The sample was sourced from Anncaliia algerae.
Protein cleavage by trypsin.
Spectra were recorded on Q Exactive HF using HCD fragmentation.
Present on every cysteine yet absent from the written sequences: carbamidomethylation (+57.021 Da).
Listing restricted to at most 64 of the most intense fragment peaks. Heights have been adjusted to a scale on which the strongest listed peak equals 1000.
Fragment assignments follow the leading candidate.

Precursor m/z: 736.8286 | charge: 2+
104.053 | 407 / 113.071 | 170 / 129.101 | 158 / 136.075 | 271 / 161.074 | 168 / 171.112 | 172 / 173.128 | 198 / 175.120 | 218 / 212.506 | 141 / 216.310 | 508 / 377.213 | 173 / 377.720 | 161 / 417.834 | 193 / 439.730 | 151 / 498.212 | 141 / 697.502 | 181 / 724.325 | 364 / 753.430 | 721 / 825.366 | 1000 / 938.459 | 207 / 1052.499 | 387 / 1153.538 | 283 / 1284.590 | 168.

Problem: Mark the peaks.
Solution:
m/z 175.120: y1
m/z 724.325: y6
m/z 825.366: y7
m/z 938.459: y8
m/z 1052.499: y9
m/z 1153.538: y10
m/z 1284.590: y11
m/z 161.074: a2
m/z 104.053: immonium M

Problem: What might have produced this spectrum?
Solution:
1. GMMTNLTEEGSFR	very strong

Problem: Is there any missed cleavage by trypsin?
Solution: Count: 0.

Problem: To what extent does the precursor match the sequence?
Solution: Calc. m/z 736.8291, error -0.6 ppm.

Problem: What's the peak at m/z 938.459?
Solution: That peak, m/z 938.459, is y8: the last 8 residues (LTEEGSFR), charge 1+.

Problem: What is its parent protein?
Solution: Elongation factor 2 (H312_02739, A0A059EXU3), residues 761 to 773.